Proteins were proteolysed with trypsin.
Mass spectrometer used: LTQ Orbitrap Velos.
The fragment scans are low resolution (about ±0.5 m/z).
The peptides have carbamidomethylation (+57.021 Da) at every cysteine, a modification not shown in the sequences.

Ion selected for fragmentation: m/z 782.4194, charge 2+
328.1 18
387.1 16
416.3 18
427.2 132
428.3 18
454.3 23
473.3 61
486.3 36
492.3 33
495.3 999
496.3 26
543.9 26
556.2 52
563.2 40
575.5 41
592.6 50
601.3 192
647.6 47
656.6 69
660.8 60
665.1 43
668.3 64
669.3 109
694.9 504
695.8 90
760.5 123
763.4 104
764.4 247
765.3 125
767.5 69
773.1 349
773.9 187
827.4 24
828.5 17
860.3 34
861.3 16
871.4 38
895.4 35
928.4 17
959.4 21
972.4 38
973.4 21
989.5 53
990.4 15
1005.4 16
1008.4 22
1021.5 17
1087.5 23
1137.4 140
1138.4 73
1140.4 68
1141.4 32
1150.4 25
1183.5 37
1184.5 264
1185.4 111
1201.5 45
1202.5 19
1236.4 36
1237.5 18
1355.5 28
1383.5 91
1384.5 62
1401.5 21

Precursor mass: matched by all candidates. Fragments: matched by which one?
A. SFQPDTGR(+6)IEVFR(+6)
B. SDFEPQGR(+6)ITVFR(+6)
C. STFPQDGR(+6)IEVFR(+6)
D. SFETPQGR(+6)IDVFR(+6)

Candidate A.

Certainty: 99%
Annotation: 495.3 -> y8++, 773.1 -> precursor-H2O++, 1184.5 -> y10-NH3, 601.3 -> y10++, 1137.4 -> b10, 427.2 -> y3, 1185.4 -> y10-NH3 isotope, 669.3 -> y5, 1383.5 -> b12, 1138.4 -> b10 isotope, 1384.5 -> b12 isotope, 989.5 -> y8, 556.2 -> y4, 1201.5 -> y10, 871.4 -> y7-NH3, 972.4 -> y8-NH3, 1183.5 -> y10-H2O, 1236.4 -> b11, 895.4 -> b8, 1087.5 -> y9-NH3, 1008.4 -> b9, 973.4 -> y8-NH3 isotope, 1202.5 -> y10 isotope, 428.3 -> y3 isotope, 1237.5 -> b11 isotope, 328.1 -> y2